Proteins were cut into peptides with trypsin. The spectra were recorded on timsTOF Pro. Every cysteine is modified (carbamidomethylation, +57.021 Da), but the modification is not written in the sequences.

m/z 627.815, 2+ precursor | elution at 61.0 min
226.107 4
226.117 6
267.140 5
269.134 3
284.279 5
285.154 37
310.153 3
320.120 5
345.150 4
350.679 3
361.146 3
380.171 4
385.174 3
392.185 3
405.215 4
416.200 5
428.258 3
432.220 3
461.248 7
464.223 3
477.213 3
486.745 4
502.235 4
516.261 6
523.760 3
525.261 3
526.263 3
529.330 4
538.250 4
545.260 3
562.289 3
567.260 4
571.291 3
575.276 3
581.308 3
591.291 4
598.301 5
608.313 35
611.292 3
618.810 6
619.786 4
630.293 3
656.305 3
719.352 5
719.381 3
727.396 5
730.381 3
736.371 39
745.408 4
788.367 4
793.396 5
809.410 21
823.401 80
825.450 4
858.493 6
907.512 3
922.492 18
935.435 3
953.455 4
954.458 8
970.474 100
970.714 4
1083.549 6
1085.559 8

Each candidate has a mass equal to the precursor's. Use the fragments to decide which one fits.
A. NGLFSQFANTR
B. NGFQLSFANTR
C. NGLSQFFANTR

A = NGLFSQFANTR. Match counts for b and y ions: 8 for A, 3 for B and 5 for C.

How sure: 99%
Annotated peaks: 461.248 y(4); 608.313 y(5); 736.371 y(6); 823.401 y(7); 970.474 y(8); 1083.549 y(9); 285.154 b(3); 432.220 b(4); 591.291 y(5)-NH3; 719.352 y(6)-NH3; 953.455 y(8)-NH3; 562.289 y(10)-NH3²⁺; 267.140 b(3)-H2O; 502.235 b(5)-NH3; 630.293 b(6)-NH3; 618.810 precursor-H2O²⁺; 405.215 internal-GLFS